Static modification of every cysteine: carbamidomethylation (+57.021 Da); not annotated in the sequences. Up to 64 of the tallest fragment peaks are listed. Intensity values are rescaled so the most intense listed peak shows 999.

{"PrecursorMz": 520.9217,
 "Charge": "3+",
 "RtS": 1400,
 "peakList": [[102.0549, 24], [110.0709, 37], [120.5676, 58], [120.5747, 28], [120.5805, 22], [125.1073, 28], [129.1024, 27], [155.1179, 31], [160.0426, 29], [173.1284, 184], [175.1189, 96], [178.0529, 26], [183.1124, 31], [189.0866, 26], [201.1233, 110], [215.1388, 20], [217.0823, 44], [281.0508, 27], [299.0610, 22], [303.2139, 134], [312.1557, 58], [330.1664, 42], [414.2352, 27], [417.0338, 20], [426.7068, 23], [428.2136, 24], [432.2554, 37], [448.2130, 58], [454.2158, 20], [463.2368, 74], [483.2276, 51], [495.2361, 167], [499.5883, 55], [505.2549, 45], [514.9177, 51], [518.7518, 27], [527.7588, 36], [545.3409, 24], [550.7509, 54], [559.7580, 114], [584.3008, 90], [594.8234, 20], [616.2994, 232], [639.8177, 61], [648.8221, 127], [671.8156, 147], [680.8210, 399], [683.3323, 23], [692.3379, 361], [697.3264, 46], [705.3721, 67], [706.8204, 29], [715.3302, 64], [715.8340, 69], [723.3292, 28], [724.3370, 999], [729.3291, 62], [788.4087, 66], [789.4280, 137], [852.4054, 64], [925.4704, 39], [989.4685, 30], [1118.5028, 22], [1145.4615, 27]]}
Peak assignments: 102.0549 -> imm(E); 110.0709 -> imm(H); 173.1284 -> a2; 175.1189 -> y1; 183.1124 -> b2-H2O; 189.0866 -> int. SE-CO; 201.1233 -> b2; 217.0823 -> int. SE; 303.2139 -> y2; 312.1557 -> b3-H2O; 330.1664 -> b3; 426.7068 -> y6 2+; 432.2554 -> y3; 454.2158 -> y10 3+; 463.2368 -> y7-CH4SO 2+; 483.2276 -> y11 3+; 495.2361 -> y7 2+; 499.5883 -> parent-CH4SO 3+; 514.9177 -> parent-H2O 3+; 527.7588 -> y8-CH4SO 2+; 545.3409 -> y4; 550.7509 -> y8-H2O 2+; 559.7580 -> y8 2+; 584.3008 -> y9-CH4SO 2+; 616.2994 -> y9 2+; 648.8221 -> y10-CH4SO 2+; 671.8156 -> y10-H2O 2+; 680.8210 -> y10 2+; 692.3379 -> y11-CH4SO 2+; 705.3721 -> y5; 715.3302 -> y11-H2O 2+; 715.8340 -> y11-H2O 2+ isotope; 724.3370 -> y11 2+; 788.4087 -> y6-CH4SO; 852.4054 -> y6; 925.4704 -> y7-CH4SO; 989.4685 -> y7; 1118.5028 -> y8
Best candidate: LSELEHM(+15.99)CLEKR, 0.99
Precursor error: -0.2 ppm
Bonds covered: 11 of 11
Protein: Chromosome condensation protein dpy-27 (dpy-27, P48996)
Organism: Caenorhabditis elegans
Measured neutral mass: 1559.743 Da

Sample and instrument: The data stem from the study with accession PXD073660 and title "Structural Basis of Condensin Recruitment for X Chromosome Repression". The sample was obtained from Caenorhabditis elegans. Recorded for this sample: treatment: BS3 cross-linking; dose: 0.5 mM BS3; extract: in-gel trypsin digest of cross-linked bands. The proteins were cleaved with trypsin. Run on Orbitrap Ascend.